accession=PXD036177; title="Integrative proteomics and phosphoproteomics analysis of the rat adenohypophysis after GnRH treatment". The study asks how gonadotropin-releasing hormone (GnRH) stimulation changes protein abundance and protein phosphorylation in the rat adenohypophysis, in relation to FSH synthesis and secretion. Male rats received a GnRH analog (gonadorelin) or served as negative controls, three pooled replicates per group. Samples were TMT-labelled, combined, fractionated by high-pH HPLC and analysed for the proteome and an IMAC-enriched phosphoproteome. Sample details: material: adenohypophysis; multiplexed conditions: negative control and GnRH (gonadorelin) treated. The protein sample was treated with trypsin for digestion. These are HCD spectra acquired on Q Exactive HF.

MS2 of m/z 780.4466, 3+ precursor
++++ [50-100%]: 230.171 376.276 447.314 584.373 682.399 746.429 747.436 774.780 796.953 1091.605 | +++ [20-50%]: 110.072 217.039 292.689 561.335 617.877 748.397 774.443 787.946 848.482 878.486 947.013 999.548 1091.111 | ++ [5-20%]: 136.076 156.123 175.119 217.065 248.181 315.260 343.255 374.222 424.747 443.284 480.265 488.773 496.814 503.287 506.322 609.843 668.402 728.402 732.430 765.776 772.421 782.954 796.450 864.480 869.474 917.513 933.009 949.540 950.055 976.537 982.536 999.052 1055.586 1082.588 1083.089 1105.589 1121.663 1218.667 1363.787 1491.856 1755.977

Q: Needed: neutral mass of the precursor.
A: Take the m/z, subtract 1.00728, multiply what remains by 3, and you get 2338.318 Da.

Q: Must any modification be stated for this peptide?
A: Yes. Modification list: a TMT 6/10/11-plex tag on the N-terminus, a TMT 6/10/11-plex tag on K3 and a TMT 6/10/11-plex tag on K13.

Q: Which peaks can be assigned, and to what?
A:
ion	m/z
y1 +K(+229.16)	376.28
y2 +A	447.31
y3 +H	584.37
y3^2+	292.69
y4 +Y	747.44
y4^2+	374.22
y5 +T	848.48
y5^2+	424.75
y6 +Q	976.54
y6^2+	488.77
y7 +E	1105.59
y8 +L	1218.67
y8^2+	609.84
y11^2+ +K(+229.16)EE	917.51
y12^2+ +Y	999.05
b1 +(+229.16)-L	343.26
b2 +Y	506.32
b4^2+ +K(+229.16)E	496.81
b5 +E	1121.66
b5^2+	561.34
b6^2+ +L	617.88
b7 +E	1363.79
b7^2+	682.40
b8 +Q	1491.86
b8^2+	746.43
b9^2+ +T	796.95
b10 +Y	1755.98
b10^2+	878.49
b11^2+ +H	947.01
b12^2+ +A	982.54
y6-NH3^2+	480.27
b9-H2O^2+	787.95
b10-H2O^2+	869.47
a1	315.26
precursor-H2O^3+	774.44
precursor-NH3^3+	774.78
immonium H	110.07
immonium Y	136.08
cleaved tag	230.17
y12^2+ isotope	999.55

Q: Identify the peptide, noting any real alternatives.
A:
1. (+229.16)-LYK(+229.16)EELEQTYHAK(+229.16), 99%

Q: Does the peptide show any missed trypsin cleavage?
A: 1 found, after K3.

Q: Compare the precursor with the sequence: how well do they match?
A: Referenced to the computed m/z of 780.4453, the error is +1.6 ppm.

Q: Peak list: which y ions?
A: y1, y2, y3, y4, y5, y6, y7, y8, y11 and y12.